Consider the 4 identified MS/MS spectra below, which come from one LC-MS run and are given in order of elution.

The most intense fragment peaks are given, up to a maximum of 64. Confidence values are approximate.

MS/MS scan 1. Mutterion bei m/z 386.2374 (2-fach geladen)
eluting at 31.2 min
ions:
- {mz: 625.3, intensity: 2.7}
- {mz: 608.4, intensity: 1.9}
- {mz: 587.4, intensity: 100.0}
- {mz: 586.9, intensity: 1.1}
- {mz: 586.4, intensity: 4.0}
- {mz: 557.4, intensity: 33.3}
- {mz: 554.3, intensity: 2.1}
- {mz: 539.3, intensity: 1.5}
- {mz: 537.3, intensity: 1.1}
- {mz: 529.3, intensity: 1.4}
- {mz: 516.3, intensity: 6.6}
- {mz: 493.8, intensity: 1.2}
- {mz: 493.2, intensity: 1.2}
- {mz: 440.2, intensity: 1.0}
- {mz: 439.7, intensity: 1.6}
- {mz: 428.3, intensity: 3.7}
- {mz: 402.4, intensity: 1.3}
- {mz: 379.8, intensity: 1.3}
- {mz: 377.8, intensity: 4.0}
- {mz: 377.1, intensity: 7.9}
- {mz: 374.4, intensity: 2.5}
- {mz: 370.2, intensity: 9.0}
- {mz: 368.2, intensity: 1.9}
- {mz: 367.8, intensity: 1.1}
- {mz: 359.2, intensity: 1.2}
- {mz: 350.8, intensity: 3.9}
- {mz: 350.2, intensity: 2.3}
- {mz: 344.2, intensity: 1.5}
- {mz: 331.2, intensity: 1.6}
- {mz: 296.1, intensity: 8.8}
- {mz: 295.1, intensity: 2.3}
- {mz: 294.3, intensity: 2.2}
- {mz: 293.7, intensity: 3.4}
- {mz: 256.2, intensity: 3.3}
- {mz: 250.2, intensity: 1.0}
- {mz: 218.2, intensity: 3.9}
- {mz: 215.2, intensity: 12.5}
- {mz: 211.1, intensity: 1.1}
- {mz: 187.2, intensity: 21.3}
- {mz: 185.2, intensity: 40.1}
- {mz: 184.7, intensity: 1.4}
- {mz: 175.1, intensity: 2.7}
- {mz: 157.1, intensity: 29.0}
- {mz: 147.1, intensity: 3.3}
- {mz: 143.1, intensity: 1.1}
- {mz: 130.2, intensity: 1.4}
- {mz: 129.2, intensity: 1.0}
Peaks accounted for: y1 +K = 147.1, y2 +A = 218.2, y5 +NAL = 516.3, y6 +A = 587.4, y6^2 = 294.3, y7^2 +L = 350.8, b2 +AL = 185.2, b3 +A = 256.2, b4 +N = 370.2, b6 +AL = 554.3, b7 +A = 625.3, a2 = 157.1
Proposed sequence: ALANALAK
Confidence: secure
Runners-up: -
Cleavages seen: 6 of 7; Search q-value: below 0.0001

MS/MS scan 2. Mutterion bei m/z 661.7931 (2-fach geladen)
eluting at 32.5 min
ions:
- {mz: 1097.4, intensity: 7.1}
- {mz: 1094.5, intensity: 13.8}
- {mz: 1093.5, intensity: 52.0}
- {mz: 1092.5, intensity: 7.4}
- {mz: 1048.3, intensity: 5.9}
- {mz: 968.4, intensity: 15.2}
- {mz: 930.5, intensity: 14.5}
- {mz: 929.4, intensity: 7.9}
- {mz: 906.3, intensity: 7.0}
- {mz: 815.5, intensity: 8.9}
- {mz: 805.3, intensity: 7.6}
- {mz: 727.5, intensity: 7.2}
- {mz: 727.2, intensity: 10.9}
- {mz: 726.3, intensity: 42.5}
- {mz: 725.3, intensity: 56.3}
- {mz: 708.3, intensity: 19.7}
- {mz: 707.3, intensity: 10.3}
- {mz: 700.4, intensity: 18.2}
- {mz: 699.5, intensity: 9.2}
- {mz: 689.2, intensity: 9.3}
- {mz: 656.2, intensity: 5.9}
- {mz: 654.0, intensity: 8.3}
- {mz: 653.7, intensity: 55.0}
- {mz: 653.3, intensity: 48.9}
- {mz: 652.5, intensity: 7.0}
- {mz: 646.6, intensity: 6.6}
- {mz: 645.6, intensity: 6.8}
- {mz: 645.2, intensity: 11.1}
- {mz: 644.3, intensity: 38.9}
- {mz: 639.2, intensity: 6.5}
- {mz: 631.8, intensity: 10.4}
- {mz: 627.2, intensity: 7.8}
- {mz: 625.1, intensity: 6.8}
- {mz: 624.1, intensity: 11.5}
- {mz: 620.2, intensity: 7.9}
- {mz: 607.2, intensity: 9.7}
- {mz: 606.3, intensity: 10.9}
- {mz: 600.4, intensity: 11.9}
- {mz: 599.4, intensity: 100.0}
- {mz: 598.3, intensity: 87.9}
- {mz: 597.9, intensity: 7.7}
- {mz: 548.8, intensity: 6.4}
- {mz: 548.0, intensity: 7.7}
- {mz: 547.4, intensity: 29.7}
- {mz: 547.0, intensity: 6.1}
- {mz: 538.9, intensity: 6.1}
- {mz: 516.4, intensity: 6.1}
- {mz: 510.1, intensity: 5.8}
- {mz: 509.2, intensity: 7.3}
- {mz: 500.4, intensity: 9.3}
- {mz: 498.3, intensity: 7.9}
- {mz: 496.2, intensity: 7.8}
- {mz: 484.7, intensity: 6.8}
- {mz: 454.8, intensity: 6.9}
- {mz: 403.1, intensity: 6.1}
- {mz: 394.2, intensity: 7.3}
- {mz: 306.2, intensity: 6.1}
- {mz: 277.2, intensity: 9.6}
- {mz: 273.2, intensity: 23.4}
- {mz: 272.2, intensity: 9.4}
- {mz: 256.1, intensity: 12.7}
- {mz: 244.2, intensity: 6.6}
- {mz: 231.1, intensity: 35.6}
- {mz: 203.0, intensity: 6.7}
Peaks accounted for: y5 = 598.3, y6 +T = 699.5, y8 +DD = 929.4, y9 +Y = 1092.5, y9^2 = 547.0, b2 +TE = 231.1, b3 +Y = 394.2, b4 +D = 509.2, b5 +D = 624.1, b6 +T = 725.3, b5-H2O = 606.3, b6-H2O = 707.3, a2 = 203.0, parent-NH3^2 = 653.7
Proposed sequence: TEYDDTPPQTR
Confidence: secure
Runners-up: -
Cleavages seen: 5 of 10; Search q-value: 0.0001

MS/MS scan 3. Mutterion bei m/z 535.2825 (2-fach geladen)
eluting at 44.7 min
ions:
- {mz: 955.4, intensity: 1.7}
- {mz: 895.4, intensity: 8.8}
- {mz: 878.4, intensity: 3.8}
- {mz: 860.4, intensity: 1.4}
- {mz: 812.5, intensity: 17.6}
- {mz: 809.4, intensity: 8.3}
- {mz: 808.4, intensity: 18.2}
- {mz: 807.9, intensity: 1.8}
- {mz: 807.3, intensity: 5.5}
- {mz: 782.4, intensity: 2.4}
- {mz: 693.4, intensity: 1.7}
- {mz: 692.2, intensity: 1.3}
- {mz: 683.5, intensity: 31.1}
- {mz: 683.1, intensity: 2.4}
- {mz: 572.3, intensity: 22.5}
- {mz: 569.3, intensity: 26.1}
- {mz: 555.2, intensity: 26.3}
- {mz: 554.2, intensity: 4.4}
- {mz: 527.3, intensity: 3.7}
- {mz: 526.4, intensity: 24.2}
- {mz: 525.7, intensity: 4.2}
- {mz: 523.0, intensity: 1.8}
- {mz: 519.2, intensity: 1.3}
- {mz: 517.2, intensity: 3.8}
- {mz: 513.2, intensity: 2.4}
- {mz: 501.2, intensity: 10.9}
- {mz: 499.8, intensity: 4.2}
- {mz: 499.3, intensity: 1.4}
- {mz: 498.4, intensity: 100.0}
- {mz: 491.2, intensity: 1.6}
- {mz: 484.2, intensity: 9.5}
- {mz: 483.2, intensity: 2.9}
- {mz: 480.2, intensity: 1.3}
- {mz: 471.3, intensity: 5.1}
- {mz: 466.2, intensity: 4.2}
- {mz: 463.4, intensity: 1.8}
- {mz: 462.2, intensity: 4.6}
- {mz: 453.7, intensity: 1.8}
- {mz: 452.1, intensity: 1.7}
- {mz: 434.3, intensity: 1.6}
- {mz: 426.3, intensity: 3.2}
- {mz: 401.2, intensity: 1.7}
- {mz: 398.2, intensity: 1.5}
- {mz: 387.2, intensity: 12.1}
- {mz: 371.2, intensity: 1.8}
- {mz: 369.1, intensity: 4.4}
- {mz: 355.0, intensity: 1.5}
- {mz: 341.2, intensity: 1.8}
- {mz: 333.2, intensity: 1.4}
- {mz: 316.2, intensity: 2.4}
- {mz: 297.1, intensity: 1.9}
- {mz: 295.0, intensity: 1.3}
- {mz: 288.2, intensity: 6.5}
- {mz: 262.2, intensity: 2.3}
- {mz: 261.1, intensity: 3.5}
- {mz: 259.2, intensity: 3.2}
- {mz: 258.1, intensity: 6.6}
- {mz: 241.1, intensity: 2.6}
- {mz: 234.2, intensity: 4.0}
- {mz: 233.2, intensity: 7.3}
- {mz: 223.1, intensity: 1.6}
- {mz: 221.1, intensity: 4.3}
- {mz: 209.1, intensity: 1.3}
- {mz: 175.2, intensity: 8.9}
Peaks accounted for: y1 +R = 175.2, y2 +L = 288.2, y4 +PL = 498.4, y5 +A = 569.3, y6 +N = 683.5, y7 +E = 812.5, y8^2 +E = 471.3, y9^2 +G = 499.8, b3 +AGE = 258.1, b4 +E = 387.2, b5 +N = 501.2, b6 +A = 572.3, b8 +PL = 782.4, b9 +L = 895.4, b3-NH3 = 241.1, b4-H2O = 369.1, b5-H2O = 483.2, b5-NH3 = 484.2, b6-H2O = 554.2, b6-NH3 = 555.2, b9-NH3 = 878.4, parent-H2O^2 = 526.4, y4 13C = 499.3
Proposed sequence: AGEENAPLLR
Confidence: secure
Runners-up: -
Cleavages seen: 8 of 9; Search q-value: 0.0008

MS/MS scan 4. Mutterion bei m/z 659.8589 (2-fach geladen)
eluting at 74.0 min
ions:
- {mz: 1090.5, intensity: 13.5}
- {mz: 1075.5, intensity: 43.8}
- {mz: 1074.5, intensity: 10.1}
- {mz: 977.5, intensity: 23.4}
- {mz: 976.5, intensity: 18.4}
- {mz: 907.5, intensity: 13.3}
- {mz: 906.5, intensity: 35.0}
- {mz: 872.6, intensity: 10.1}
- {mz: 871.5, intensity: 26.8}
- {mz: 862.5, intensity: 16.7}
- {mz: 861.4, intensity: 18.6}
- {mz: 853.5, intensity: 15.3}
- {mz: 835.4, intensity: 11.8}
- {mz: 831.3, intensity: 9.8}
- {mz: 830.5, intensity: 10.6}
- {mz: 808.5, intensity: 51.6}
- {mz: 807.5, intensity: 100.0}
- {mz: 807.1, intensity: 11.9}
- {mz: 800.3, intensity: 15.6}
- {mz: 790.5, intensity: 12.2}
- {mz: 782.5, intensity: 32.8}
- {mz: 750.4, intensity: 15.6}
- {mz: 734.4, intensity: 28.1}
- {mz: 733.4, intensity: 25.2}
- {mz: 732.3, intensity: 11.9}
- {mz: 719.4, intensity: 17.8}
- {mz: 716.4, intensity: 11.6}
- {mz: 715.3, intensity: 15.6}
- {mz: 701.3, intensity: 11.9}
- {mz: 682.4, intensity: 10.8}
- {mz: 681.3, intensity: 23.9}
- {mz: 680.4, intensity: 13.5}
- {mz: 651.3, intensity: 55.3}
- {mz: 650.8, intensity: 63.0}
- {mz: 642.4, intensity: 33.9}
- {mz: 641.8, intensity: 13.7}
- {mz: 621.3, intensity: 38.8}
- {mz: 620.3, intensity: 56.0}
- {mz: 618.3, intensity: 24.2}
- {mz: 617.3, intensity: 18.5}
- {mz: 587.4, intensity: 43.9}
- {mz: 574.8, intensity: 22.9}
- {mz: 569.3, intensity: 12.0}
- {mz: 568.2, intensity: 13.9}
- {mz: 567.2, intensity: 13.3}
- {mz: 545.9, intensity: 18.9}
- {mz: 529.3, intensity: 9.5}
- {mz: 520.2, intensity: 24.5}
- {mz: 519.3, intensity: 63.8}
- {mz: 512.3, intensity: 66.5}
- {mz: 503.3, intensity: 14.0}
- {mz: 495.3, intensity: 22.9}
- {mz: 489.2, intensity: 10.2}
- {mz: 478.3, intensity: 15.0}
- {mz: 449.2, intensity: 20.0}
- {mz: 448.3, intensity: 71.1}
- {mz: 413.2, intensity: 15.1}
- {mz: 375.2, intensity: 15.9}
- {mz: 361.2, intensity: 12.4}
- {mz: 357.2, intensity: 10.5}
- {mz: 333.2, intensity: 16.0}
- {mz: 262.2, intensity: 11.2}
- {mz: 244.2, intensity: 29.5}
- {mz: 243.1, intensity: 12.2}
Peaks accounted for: y5 = 587.4, y6 +Y = 750.4, y7 +G = 807.5, y8 +V = 906.5, y10^2 +NQ = 574.8, b4 = 413.2, b5 +V = 512.3, b7 +GY = 732.3, y6-NH3 = 733.4, y7-NH3 = 790.5, b5-NH3 = 495.3, b7-NH3 = 715.3, parent-H2O^2 = 650.8, y7 13C = 808.5, y8 13C = 907.5
Proposed sequence: VANQVGYPVMLK
Confidence: probable
Runners-up: -
Cleavages seen: 5 of 11; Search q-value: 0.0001

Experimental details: Sample: Prymnesium parvum. Bottom-up label-free proteomics of the haptophyte alga Prymnesium parvum strain 12B1, aimed at finding tryptic peptides that confirm expression of the putative giant PKZILLA polyketide synthase proteins. One cell pellet was digested and injected three times as technical replicates. The sample: strain: 12B1; material: lyophilized cell pellet; extract: tryptic peptides (urea/SDS lysate). enzyme=trypsin. The instrument was Orbitrap Fusion, and the fragmentation method was CID. The fragment scans are low resolution (about ±0.5 m/z).